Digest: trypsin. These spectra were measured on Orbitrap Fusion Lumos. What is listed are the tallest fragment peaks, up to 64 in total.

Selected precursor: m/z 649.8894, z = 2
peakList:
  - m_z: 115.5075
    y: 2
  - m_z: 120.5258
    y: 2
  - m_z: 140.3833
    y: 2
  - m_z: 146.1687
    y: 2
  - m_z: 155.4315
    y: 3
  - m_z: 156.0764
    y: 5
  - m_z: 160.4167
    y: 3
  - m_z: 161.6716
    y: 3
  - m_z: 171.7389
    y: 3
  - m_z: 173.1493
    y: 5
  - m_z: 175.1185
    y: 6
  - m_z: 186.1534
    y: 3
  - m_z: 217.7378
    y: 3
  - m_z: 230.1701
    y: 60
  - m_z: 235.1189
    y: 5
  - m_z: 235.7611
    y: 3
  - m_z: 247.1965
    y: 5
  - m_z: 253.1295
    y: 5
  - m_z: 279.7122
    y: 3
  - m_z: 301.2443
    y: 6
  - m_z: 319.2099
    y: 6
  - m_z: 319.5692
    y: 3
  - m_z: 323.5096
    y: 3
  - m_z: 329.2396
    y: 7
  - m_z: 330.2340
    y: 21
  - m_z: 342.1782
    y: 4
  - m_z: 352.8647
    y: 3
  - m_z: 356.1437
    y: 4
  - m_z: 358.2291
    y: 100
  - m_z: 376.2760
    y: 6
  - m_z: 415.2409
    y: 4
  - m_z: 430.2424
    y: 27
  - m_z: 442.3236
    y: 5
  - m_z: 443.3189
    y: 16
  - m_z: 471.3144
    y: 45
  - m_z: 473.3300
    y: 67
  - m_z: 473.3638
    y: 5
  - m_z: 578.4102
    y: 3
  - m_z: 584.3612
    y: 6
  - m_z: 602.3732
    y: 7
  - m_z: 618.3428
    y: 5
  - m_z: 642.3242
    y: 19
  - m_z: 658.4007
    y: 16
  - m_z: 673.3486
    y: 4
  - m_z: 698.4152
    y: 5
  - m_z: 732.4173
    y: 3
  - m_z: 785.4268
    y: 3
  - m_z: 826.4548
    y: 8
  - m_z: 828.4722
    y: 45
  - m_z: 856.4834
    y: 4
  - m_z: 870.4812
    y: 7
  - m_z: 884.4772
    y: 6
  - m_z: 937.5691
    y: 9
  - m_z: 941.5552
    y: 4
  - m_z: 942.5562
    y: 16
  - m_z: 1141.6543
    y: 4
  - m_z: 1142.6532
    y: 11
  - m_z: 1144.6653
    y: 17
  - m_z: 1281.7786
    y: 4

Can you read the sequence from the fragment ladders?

The precursor sits at m/z 649.8894 with charge 2+, so the neutral mass is 1297.764 Da.

y ladder, starting at 19.018 for water plus a proton, read from the C-terminus:
y1 376.2760: +357.2582 = K(+229.16)
y2 473.3300: +97.0540 = P
y3 602.3732: +129.0432 = E
y5 828.4722: +226.0990 = a gap consistent with E + P
y6 941.5552: +113.0830 = L/I
Remainder from the last y ion to MH+: 357.22 = Q with the terminal +229.16

b fragments, read from the N-terminus, starting with one proton (1.007):
b1 358.2291: +357.2218 = Q with the terminal +229.16
b2 471.3144: +113.0853 = L/I
b ion 826.4548: +355.1404 = unidentified residues
Interval from the last b ion to the full peptide (MH+ less H2O): 454.31 = a gap consistent with K(+229.16) + P

Putting the steps together: (tmt)-QL<gap 226.0990>EPK(tmt). This is not a full sequence. Mass does not tell L from I, so L stands for either.

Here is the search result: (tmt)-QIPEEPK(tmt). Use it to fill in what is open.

PE accounts for the 226.0990 gap (calc. 226.095).
Whole peptide: calculated 1297.765 Da, measured 1297.764.

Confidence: 0.95
What each peak is: 230.1701 cleaved tag, 330.2340 a1, 356.1437 internal PEE, 358.2291 b1, 376.2760 y1, 443.3189 a2, 471.3144 b2, 473.3300 y2, 584.3612 y3-H2O, 602.3732 y3, 826.4548 b5, 828.4722 y5, 941.5552 y6